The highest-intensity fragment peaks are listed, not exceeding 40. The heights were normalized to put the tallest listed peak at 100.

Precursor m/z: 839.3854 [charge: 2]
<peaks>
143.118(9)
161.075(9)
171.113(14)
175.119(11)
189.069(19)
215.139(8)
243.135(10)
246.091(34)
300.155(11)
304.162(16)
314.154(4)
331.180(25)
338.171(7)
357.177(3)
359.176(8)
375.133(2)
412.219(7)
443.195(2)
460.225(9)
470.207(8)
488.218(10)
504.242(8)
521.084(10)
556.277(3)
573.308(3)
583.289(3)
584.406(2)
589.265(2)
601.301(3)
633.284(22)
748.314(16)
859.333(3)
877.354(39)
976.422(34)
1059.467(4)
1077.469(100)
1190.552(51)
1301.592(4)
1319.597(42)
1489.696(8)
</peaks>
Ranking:
#1 GMGLEITVEDEAEER (very high)
Modifications: none; Elemental formula: C68H112N18O29S; Monoisotopic mass: 1676.7563 Da; Mass error: -0.0 ppm; Cleavages seen: 12 of 14; Neutral mass: 1676.756 Da; Stretches of unproven order: G1-M2, A12-E13
Annotation: int(GL-CO) 143.118; a2 161.075; int(GL) 171.113; y1 175.119; b2 189.069; int(IT) 215.139; int(LE) 243.135; b3 246.091; int(GLE) 300.155; y2 304.162; a4 331.180; b4 359.176; a5 460.225; b5-H2O 470.207; b5 488.218; y4 504.242; a6 573.308; b6-H2O 583.289; b6 601.301; y5 633.284; y6 748.314; y7 877.354; y8 976.422; y9-H2O 1059.467; y9 1077.469; y10 1190.552; y11-H2O 1301.592; y11 1319.597; y13 1489.696

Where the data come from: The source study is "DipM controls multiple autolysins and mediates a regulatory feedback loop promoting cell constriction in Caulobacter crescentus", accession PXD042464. Species: Caulobacter vibrioides. Experimental condition: strain: NA1000 derivative; material: cells; extract: anti-FLAG co-immunoprecipitation after formaldehyde crosslinking. Proteolytic enzyme: trypsin. Run on Q Exactive Plus, fragmented with HCD.